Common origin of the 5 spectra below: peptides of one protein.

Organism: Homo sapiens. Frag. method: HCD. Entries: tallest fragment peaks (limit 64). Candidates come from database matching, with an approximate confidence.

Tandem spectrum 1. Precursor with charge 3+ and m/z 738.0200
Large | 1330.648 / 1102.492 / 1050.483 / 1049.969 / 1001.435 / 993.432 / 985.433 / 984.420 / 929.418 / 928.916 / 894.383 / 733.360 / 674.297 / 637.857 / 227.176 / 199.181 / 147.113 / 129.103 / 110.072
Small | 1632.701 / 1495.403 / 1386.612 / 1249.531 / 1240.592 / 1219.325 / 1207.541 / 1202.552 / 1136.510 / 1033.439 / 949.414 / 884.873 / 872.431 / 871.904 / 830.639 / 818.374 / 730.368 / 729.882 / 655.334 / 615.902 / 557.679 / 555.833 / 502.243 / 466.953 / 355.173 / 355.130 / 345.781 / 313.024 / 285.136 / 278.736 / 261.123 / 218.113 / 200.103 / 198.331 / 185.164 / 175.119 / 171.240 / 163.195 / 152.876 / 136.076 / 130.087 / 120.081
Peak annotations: 110.072 [H immonium]; 120.081 [F immonium]; 199.181 [a2]; 200.103 [y2-H2O]; 218.113 [y2]; 227.176 [b2]; 285.136 [internal HF]; 355.173 [y3]; 502.243 [y4]; 674.297 [y6]; 928.916 [y16^2+]; 929.418 [y16^2+ M+1]; 984.420 [y9-NH3]; 985.433 [y9-NH3 M+1]; 993.432 [y17^2+]; 1001.435 [y9]; 1049.969 [y18^2+]; 1102.492 [y10]; 1249.531 [y11]; 1386.612 [y12]
Best match: LLEDQQVHFTPTEGDFHQA, 0.99

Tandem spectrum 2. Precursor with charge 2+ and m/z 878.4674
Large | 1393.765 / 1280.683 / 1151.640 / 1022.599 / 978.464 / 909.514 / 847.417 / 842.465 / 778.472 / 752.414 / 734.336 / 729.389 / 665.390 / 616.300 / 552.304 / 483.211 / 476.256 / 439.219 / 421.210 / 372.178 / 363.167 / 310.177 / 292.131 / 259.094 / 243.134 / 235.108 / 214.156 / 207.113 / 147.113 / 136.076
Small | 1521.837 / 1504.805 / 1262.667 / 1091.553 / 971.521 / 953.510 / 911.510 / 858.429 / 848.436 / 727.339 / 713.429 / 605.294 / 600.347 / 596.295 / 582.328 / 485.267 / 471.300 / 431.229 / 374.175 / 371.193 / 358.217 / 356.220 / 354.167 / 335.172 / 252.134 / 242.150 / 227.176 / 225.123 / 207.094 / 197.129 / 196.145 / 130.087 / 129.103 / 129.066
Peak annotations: 129.103 [y1-H2O]; 130.087 [y1-NH3]; 136.076 [Y immonium]; 147.113 [y1]; 207.113 [a2]; 214.156 [internal QI-CO]; 225.123 [internal IE-H2O]; 227.176 [internal IL]; 235.108 [b2]; 242.150 [internal QI]; 243.134 [internal IE]; 259.094 [internal EE]; 292.131 [internal YQ]; 310.177 [y2]; 335.172 [a3]; 354.167 [internal IEE-H2O]; 356.220 [internal LLE]; 358.217 [internal LMI]; 363.167 [b3]; 371.193 [internal QIE]; 372.178 [internal IEE]; 374.175 [internal ELM]; 421.210 [y3-H2O]; 439.219 [y3]; 471.300 [internal LMIL]; 476.256 [b4]; 552.304 [y4]; 605.294 [b5]; 665.390 [y5]; 734.336 [b6]; 752.414 [y12-H2O^2+]; 778.472 [y6]; 847.417 [b7]; 909.514 [y7]; 978.464 [b8]; 1022.599 [y8]; 1091.553 [b9]; 1151.640 [y9]; 1262.667 [y10-H2O]; 1280.683 [y10]; 1393.765 [y11]; 1504.805 [y12-NH3]; 1521.837 [y12]
Best match: AYQIEELMILLEYK, 0.99

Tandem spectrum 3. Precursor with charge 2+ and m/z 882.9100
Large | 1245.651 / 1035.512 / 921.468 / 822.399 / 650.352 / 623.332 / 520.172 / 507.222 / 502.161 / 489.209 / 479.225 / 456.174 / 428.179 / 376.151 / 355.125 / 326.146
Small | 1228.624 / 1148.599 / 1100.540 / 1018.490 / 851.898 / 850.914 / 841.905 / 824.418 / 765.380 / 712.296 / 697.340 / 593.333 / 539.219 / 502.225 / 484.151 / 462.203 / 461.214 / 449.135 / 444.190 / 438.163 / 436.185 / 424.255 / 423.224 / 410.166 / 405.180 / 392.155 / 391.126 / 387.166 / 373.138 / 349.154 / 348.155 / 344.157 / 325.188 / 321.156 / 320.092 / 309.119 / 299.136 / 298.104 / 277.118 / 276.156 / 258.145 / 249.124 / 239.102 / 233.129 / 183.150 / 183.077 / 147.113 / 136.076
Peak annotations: 147.113 [y1]; 183.077 [b2-H2O]; 249.124 [internal FE-CO]; 258.145 [y2-H2O]; 276.156 [y2]; 277.118 [internal FE]; 298.104 [b3-H2O]; 320.092 [internal DGM(ox)]; 325.188 [internal PIN]; 355.125 [b4-H2O]; 373.138 [b4]; 391.126 [internal ADGM(ox)]; 423.224 [y3]; 424.255 [internal PINV]; 456.174 [b5-CH4SO]; 502.161 [b5-H2O]; 520.172 [b5]; 593.333 [y5]; 623.332 [y12^2+]; 650.352 [y6]; 712.296 [b7-H2O]; 765.380 [y7]; 822.399 [y8]; 850.914 [p-CH4SO^2+]; 921.468 [y9]; 1018.490 [y10-NH3]; 1035.512 [y10]; 1148.599 [y11]; 1228.624 [y12-NH3]; 1245.651 [y12]
Best match: EADGM(ox)PINVGDGGLFEK, 0.99

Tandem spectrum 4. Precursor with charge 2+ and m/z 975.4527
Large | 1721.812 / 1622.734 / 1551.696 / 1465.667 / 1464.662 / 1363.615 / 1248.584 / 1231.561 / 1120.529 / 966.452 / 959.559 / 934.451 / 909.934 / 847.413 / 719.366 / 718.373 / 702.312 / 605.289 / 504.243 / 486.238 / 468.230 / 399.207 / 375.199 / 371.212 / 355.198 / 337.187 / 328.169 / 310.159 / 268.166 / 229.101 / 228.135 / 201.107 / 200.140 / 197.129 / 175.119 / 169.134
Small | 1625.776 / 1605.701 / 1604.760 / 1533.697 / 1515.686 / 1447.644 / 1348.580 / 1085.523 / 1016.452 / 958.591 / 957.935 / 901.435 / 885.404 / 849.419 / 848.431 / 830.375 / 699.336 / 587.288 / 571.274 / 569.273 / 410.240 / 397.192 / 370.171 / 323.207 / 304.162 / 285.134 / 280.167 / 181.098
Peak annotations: 169.134 [internal PV-CO]; 175.119 [y1]; 197.129 [internal PV]; 201.107 [a2]; 229.101 [b2]; 268.166 [internal PVA]; 304.162 [y2]; 310.159 [b3-H2O]; 328.169 [b3]; 355.198 [internal PVAS]; 371.212 [a4]; 375.199 [y3]; 399.207 [b4]; 468.230 [b5-H2O]; 486.238 [b5]; 504.243 [y4]; 569.273 [b6-H2O]; 571.274 [internal PVASTD]; 587.288 [b6]; 605.289 [y5]; 702.312 [b7]; 718.373 [y6]; 830.375 [b8]; 847.413 [y7]; 909.934 [y16^2+]; 934.451 [y8]; 966.452 [p-H2O^2+]; 1016.452 [b9]; 1120.529 [y9]; 1231.561 [y10-NH3]; 1248.584 [y10]; 1363.615 [y11]; 1447.644 [y12-NH3]; 1464.662 [y12]; 1465.667 [y12 M+1]; 1533.697 [y13-H2O]; 1551.696 [y13]; 1605.701 [y14-NH3]; 1622.734 [y14]; 1721.812 [y15]
Best match: MPVASTDQWSELTEAER, 0.99

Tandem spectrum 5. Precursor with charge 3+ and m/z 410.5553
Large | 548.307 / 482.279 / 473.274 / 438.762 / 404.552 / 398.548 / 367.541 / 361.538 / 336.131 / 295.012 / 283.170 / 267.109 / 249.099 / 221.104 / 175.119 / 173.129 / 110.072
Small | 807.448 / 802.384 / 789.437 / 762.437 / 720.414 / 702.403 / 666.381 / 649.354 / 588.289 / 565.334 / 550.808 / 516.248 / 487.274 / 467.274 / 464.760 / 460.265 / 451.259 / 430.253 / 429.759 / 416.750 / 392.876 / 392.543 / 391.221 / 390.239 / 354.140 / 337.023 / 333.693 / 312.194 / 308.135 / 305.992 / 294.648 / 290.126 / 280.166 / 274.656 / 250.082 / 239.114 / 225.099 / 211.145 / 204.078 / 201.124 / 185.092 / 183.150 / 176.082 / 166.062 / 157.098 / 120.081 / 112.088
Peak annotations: 110.072 [H immonium]; 112.088 [R-NH3 immonium]; 157.098 [internal SP-CO]; 175.119 [y1]; 183.150 [internal PL-CO]; 185.092 [internal SP]; 211.145 [internal PL]; 225.099 [internal HS]; 239.114 [a2]; 249.099 [b2-H2O]; 267.109 [b2]; 274.656 [y4-NH3^2+]; 283.170 [y4^2+]; 312.194 [internal PLT]; 333.693 [y5^2+]; 336.131 [b3-H2O]; 354.140 [b3]; 367.541 [y9^3+]; 390.239 [y6^2+]; 391.221 [internal PHR]; 404.552 [p-H2O^3+]; 429.759 [y7-H2O^2+]; 430.253 [y7-NH3^2+]; 438.762 [y7^2+]; 473.274 [y8-H2O^2+]; 482.279 [y8^2+]; 548.307 [y4-NH3]; 550.808 [y9^2+]; 565.334 [y4]; 649.354 [y5-NH3]; 666.381 [y5]; 702.403 [internal PLTPHR]; 762.437 [y6-NH3]
Best match: EHSPLTPHRR, 0.99

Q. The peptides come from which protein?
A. Ciliary neurotrophic factor (CNTF, P26441).

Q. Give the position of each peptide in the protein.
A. EHSPLTPHRR (5-14), MPVASTDQWSELTEAER (56-72), LLEDQQVHFTPTEGDFHQA (90-108), AYQIEELMILLEYK (120-133), EADGMPINVGDGGLFEK (138-154).

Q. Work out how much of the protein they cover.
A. 77 of 200 residues; coverage 38%.